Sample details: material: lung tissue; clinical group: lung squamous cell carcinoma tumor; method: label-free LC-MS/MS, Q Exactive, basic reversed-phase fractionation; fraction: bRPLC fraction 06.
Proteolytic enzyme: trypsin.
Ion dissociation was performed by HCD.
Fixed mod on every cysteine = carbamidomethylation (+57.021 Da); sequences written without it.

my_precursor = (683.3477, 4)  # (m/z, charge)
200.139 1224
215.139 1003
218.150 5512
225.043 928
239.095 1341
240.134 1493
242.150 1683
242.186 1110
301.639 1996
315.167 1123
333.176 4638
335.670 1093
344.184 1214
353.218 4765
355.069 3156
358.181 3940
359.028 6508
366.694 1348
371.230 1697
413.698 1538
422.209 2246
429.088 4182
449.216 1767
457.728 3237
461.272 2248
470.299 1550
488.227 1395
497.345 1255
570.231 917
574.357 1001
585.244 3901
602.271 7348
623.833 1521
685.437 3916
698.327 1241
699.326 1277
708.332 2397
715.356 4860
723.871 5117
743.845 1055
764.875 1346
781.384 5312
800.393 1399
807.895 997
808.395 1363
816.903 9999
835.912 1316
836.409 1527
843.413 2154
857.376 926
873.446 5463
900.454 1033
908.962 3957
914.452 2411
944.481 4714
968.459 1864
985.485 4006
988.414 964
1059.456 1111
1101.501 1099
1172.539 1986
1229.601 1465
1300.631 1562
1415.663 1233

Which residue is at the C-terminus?
K (lysine).

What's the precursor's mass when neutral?
From (m/z − 1.00728) × 4 we get 2729.362 Da.

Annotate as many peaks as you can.
mz,ion
200.14,y_2-H2O
218.15,y_2
240.13,b_2-NH3
242.15,internal LQ
242.19,internal LK
301.64,b_5^2
315.17,y_3-H2O
333.18,y_3
358.18,b_6^2
413.70,b_7-NH3^2
422.21,b_7^2
449.22,b_8-NH3^2
457.73,b_8^2
461.27,y_4
488.23,b_4
574.36,y_5
585.24,b_5-NH3
602.27,b_5
623.83,y_11^2
698.33,b_6-NH3
715.36,b_6
723.87,y_13^2
781.38,y_14^2
807.90,y_15-H2O^2
808.40,y_15-NH3^2
816.90,y_15^2
843.41,b_7
873.45,y_16^2
900.45,y_17-NH3^2
908.96,y_17^2
914.45,b_8
944.48,y_18^2
968.46,b_9-NH3
985.49,b_9

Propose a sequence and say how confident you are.
KQCANLQAAIADAEQRGEMALKDAK
Probability correct: 99%
Alternative assignments: nothing close

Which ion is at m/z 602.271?
m/z 602.271, ion b_5, the first 5 residues (KQCAN), charge 1+.

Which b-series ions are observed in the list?
b4, b5, b6, b7, b8 and b9.

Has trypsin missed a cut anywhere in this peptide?
The peptide has 3, after K1, R16 and K22.

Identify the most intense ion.
Peak m/z 816.903 -> y_15^2: the last 15 residues (ADAEQRGEMALKDAK), charge 2+.